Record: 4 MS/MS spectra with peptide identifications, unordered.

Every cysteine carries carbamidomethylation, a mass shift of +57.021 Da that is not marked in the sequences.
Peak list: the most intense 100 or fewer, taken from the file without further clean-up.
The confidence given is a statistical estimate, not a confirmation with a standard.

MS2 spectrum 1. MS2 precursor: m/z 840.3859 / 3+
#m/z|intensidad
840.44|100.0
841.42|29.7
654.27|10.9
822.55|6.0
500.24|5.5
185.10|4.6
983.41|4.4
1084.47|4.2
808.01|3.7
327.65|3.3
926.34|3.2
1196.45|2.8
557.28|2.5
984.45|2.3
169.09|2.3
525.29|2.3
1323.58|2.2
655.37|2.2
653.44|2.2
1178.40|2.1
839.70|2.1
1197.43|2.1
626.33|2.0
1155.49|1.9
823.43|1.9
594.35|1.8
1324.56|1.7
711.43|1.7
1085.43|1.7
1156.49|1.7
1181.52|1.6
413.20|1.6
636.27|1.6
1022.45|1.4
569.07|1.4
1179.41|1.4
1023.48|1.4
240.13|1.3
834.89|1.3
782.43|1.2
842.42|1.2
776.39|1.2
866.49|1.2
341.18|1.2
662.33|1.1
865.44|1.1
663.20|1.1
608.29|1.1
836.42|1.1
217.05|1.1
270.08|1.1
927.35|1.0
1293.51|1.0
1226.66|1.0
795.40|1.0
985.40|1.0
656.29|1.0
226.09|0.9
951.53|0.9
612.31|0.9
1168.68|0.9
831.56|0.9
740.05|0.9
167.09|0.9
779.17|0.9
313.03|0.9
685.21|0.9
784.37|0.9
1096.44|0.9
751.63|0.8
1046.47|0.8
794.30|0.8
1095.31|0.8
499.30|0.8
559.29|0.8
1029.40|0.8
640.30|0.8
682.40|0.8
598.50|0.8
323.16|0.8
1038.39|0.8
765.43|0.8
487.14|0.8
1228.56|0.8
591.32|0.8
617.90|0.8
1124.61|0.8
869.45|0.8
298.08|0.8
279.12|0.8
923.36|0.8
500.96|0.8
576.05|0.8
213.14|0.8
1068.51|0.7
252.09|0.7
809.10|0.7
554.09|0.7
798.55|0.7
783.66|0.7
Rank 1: K(+8.01)SEDGTPAEDGTPAATGGSQPPSMGR(+10.01) 99%
Marked peaks: y1 (185.10); y5 (557.28); y5 2+ (279.12); y6 (654.27); y6 2+ (327.65); y7 (782.43); y9 (926.34); y10 (983.41); y11 (1084.47); y12 (1155.49); y13 (1226.66); y14 (1323.58); y14 2+ (662.33); b5 (525.29); b6 (626.33); b8 (794.30); b9 (923.36); b10 (1038.39); b11 (1095.31); b12 (1196.45); b13 (1293.51); y1-H2O (167.09); y6-H2O (636.27); y14-H2O 2+ (653.44); b6-H2O (608.29); b8-H2O (776.39); y6 isotope (655.37); y9 isotope (927.35); y10 isotope (984.45); y11 isotope (1085.43); y12 isotope (1156.49); b12 isotope (1197.43); y14 isotope (1324.56)

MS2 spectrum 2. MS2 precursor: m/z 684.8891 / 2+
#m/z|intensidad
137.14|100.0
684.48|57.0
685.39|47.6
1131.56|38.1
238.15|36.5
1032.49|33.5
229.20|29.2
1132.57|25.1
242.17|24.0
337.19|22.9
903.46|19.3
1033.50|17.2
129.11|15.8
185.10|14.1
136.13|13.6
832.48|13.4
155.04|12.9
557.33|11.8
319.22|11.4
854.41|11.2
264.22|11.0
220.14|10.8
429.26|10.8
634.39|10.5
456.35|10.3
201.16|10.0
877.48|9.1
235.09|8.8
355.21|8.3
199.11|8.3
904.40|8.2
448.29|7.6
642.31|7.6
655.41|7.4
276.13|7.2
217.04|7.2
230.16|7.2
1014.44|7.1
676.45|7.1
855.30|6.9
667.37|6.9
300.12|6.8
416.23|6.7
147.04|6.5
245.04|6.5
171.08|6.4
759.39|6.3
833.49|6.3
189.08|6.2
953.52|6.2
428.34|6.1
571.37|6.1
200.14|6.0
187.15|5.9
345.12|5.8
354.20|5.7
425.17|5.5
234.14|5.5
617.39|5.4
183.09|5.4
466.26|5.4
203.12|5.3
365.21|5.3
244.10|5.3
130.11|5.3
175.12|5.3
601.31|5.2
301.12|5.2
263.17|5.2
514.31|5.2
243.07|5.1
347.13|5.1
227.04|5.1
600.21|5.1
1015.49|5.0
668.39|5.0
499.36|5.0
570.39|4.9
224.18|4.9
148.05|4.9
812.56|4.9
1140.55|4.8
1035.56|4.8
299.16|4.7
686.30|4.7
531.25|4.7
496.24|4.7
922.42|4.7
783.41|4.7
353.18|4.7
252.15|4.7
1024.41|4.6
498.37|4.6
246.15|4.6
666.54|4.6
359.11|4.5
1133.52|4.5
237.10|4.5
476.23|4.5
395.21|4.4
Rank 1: TK(+8.01)VEAFQTTISK(+8.01) 99%
Marked peaks: y1 (155.04); y2 (242.17); y3 (355.21); y4 (456.35); y5 (557.33); y7 (832.48); y8 (903.46); y9 (1032.49); y10 (1131.56); y11 2+ (634.39); b2 (238.15); b3 (337.19); b4 (466.26); b7 (812.56); y1-H2O (137.14); y2-H2O (224.18); b2-H2O (220.14); b3-H2O (319.22); b4-H2O (448.29); y7 isotope (833.49); y8 isotope (904.40); y9 isotope (1033.50); y10 isotope (1132.57)

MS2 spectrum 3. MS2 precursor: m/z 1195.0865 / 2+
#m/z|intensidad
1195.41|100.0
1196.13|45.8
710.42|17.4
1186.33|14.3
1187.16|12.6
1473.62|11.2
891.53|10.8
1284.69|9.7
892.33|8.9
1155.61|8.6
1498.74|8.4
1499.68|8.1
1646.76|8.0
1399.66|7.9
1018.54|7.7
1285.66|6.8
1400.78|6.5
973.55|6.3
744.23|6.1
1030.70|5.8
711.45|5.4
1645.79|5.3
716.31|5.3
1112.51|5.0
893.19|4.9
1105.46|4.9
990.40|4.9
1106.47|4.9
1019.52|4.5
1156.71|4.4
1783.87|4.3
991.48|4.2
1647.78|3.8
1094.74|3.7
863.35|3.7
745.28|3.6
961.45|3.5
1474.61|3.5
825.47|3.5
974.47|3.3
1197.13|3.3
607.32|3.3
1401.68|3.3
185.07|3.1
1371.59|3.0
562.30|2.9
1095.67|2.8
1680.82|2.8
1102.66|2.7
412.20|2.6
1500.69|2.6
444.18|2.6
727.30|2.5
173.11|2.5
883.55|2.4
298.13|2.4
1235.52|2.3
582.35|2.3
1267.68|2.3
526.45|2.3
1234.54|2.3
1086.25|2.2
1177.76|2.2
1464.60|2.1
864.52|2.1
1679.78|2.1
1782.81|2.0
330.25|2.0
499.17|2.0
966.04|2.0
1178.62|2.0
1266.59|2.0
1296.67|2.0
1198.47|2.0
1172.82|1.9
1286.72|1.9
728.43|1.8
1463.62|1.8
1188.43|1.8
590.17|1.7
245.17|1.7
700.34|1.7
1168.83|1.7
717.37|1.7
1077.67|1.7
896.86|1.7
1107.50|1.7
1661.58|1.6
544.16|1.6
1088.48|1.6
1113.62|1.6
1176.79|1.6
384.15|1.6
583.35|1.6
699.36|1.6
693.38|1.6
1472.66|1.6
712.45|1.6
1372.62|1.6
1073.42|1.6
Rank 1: SLENYHFVDEHGK(+8.01)DQGINIR(+10.01) 99%
Marked peaks: y1 (185.07); y2 (298.13); y3 (412.20); y5 (582.35); y6 (710.42); y7 (825.47); y8 (961.45); y9 (1018.54); y10 (1155.61); y11 (1284.69); y12 (1399.66); y12 2+ (700.34); y13 (1498.74); y14 (1645.79); y15 (1782.81); y16 2+ (973.55); y17 2+ (1030.70); b3 (330.25); b4 (444.18); b5 (607.32); b6 (744.23); b8 (990.40); b9 (1105.46); b10 (1234.54); b11 (1371.59); b14 (1679.78); y6-NH3 (693.38); b5-NH3 (590.17); b6-NH3 (727.30); b9-NH3 (1088.48); a2 (173.11); a6 (716.31); a7 (863.35); precursor-H2O 2+ (1186.33); y6 isotope (711.45); b6 isotope (745.28); y9 isotope (1019.52); y10 isotope (1156.71); y11 isotope (1285.66); b11 isotope (1372.62); y12 isotope (1400.78); y13 isotope (1499.68)

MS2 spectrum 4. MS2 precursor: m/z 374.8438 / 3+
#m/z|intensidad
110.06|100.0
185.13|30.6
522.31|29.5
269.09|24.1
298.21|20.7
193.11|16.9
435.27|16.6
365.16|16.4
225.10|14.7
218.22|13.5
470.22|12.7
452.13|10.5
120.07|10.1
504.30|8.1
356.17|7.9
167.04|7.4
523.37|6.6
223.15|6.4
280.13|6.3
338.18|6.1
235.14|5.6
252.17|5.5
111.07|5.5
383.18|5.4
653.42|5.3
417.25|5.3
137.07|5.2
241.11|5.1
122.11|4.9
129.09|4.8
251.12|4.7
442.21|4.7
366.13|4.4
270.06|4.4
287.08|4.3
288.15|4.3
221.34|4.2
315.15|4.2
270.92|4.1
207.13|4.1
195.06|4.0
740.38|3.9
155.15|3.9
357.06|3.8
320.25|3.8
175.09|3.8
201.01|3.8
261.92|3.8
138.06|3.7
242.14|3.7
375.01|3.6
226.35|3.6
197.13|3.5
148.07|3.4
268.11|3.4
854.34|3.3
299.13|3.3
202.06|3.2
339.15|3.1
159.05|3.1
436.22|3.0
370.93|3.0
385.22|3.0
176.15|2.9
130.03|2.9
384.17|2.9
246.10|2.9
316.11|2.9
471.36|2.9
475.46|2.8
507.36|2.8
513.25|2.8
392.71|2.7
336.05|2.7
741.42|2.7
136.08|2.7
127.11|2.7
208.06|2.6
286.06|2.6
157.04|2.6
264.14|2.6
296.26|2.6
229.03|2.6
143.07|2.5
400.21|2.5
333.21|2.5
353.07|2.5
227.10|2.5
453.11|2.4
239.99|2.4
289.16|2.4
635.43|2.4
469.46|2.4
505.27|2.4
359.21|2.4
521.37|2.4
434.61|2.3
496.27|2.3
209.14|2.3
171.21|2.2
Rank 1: HMNSMSHLR(+10.01) 99%
Marked peaks: y1 (185.13); y2 (298.21); y3 (435.27); y3 2+ (218.22); y4 (522.31); y5 (653.42); y6 (740.38); y7 (854.34); b2 (269.09); b3 (383.18); b4 (470.22); y4-H2O (504.30); b3-H2O (365.16); b4-H2O (452.13); a2 (241.11); immonium H (110.06); y3 isotope (436.22); b4 isotope (471.36); y4 isotope (523.37)

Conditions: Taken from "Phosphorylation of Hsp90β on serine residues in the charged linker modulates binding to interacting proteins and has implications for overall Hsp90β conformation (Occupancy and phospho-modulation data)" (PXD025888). The sample material stems from Homo sapiens. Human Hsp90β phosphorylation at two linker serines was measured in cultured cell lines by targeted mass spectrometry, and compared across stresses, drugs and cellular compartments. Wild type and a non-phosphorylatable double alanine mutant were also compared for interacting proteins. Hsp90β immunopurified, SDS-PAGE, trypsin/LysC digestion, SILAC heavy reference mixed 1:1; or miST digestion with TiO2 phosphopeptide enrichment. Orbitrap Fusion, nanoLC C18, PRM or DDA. Measurements were performed with Orbitrap Fusion as the instrument. Fragment tolerance: 0.5 m/z.